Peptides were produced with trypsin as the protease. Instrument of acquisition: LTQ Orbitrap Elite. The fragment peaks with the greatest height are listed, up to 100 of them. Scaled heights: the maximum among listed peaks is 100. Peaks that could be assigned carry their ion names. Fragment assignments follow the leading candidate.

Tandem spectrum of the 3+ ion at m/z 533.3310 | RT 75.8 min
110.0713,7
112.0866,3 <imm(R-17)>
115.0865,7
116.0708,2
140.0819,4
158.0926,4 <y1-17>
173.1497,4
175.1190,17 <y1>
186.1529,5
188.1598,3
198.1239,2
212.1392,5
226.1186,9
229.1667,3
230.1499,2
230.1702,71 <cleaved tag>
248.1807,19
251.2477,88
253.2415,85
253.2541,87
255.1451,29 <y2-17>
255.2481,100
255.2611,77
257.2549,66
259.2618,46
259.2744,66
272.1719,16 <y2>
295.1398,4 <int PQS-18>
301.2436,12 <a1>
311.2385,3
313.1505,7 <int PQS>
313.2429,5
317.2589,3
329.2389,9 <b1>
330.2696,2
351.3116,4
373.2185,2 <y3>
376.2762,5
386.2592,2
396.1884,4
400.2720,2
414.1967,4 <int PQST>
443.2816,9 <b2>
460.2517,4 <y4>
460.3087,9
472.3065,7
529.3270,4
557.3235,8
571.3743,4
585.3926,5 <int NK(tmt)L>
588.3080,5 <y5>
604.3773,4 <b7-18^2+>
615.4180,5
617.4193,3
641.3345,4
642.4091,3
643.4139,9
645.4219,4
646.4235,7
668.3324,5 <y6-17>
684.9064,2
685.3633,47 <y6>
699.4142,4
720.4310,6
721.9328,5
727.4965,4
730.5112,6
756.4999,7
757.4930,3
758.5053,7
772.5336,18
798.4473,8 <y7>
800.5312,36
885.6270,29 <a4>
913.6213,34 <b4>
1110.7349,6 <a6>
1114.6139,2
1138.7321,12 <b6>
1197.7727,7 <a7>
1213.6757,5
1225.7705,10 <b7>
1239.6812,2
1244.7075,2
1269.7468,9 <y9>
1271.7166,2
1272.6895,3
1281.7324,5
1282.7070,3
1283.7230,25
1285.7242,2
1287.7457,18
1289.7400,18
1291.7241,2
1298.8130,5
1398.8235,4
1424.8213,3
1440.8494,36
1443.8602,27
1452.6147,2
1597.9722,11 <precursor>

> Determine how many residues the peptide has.
Length: 10 residues.

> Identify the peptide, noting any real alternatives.
1. (tmt)-VNK(tmt)LPQSTPR 90%

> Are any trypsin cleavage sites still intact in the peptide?
Missed sites: 1, after K3.

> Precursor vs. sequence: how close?
The error is -0.3 ppm, given a calculated m/z of 533.3312.

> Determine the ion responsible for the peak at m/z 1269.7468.
The peak at m/z 1269.7468 belongs to y9, i.e. the last 9 residues (NKLPQSTPR), charge 1+.

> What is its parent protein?
Uncharacterized protein (MGAL_10B008643, A0A8B6CSX2), residues 445 to 454.